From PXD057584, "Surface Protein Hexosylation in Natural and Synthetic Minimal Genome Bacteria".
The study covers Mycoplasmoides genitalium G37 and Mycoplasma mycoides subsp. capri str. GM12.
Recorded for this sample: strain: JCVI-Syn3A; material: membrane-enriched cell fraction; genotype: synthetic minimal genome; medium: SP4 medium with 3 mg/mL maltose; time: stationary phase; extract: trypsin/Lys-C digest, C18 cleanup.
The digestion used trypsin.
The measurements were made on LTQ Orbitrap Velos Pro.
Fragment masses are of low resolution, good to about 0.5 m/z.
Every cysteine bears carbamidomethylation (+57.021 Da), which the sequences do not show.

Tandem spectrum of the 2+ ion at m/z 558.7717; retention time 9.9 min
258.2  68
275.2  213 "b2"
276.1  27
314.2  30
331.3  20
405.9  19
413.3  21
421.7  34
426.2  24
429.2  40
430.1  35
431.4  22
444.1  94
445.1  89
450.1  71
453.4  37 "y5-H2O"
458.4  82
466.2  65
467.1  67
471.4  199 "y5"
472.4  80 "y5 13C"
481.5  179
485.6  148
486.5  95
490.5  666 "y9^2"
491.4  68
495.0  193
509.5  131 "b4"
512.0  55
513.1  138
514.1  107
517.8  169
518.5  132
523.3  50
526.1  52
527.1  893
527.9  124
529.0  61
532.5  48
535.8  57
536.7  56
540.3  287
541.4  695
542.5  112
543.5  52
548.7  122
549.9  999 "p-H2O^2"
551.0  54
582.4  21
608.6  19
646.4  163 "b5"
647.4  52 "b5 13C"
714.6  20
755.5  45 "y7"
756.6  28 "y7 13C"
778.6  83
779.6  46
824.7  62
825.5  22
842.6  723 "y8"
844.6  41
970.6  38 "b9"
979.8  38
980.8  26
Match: HHSM(ox)HPGGLK
Estimated probability: 99%
Runners-up: none
PTMs: oxidation on M4
Formula: C47H73N17O13S
Monoisotopic mass: 1115.5294 Da
Precursor error: -0.5 ppm
Explained intensity: 40%
Backbone bonds with an ion: 6 of 9
From protein: Large ribosomal subunit protein uL13 (rplM, Q6MSQ6)
Residues: 77-86
Neutral mass: 1115.529 Da
Cleavage: one end was not made by the enzyme
Order taken from the database: P6-L9